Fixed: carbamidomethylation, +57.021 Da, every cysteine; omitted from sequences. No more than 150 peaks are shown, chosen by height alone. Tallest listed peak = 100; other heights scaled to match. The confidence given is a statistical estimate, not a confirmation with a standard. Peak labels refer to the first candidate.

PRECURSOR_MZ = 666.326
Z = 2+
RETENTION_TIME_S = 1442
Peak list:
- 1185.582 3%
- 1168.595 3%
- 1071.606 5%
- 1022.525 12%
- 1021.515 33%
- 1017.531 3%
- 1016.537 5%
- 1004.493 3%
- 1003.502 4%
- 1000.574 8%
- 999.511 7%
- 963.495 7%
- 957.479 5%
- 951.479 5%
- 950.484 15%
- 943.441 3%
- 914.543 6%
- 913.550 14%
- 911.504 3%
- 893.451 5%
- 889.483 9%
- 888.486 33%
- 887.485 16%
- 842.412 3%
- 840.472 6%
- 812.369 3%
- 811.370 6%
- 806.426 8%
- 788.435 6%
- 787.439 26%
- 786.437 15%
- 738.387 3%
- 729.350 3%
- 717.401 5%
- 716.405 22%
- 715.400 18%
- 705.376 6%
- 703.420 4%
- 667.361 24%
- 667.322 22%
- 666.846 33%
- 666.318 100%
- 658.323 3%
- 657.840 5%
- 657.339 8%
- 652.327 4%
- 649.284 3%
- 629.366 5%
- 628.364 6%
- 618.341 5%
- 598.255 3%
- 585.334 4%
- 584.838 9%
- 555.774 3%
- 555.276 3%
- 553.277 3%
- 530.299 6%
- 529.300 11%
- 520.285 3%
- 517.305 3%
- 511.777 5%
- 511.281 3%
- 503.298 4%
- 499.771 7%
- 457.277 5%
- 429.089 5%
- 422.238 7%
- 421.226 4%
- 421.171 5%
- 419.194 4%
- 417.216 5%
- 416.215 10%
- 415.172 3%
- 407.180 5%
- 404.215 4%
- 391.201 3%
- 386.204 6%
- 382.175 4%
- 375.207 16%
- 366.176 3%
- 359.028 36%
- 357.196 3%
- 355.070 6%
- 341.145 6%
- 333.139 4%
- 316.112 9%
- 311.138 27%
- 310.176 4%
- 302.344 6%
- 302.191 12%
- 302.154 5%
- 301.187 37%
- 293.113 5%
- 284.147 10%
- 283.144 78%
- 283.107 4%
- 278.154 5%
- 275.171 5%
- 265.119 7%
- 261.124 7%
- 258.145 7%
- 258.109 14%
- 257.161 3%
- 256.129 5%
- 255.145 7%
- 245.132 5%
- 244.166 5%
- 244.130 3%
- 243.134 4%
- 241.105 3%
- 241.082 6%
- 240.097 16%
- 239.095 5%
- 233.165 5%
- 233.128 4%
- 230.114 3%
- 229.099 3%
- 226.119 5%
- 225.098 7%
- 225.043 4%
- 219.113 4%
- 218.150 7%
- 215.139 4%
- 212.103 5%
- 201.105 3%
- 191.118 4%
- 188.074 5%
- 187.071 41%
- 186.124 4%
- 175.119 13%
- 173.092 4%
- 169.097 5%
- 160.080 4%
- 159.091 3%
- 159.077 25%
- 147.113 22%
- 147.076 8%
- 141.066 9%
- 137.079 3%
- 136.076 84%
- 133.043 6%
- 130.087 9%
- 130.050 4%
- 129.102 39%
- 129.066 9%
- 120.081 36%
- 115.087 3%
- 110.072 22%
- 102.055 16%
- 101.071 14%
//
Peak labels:
y1: 147.113
y2: 275.171
y3: 404.215
y5: 618.341
y6: 705.376
y7: 806.426
y8: 893.451
y9: 950.484
y10: 1021.515
y11: 1168.595
b2: 311.138
b3: 382.175
y1-H2O: 129.102
y1-NH3: 130.087
y2-H2O: 257.161
y2-NH3: 258.145
y3-H2O: 386.204
y10-H2O: 1003.502
a2: 283.144
int GSTS: 333.139
Imm-Q: 101.071
Imm-E: 102.055
Imm-F: 120.081
Imm-Y: 136.076
Imm-Y isotope: 137.079
a2 isotope: 284.147
y9 isotope: 951.479
y10 isotope: 1022.525
Peptide: YFAGSTSTLEQK
Conf.: 0.99
Other candidates: none in contention
PTMs: none
Theoretical neutral mass: 1330.6405 Da
Matched intensity: 31%
Cleavages seen: 10 of 11
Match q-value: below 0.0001
Observed mass: 1330.637 Da
Residues the ladder does not order: T8-L9
Likely co-fragmented peptide: GEEQTASVIDGPK [z=2] - b2 187.071, y2 244.166, y3 301.187, b3 316.112, y4 416.215, y5 529.300, y6 628.364, y7 715.400, y8 786.437, y9 887.485

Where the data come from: Source species: Giardia duodenalis assemblage B. Experimental condition: strain: WBC6; material: trophozoites; genotype: wild type (untransfected); medium: modified TYI-S-33. Digestion was done with trypsin. Acquired on Q Exactive HF with HCD.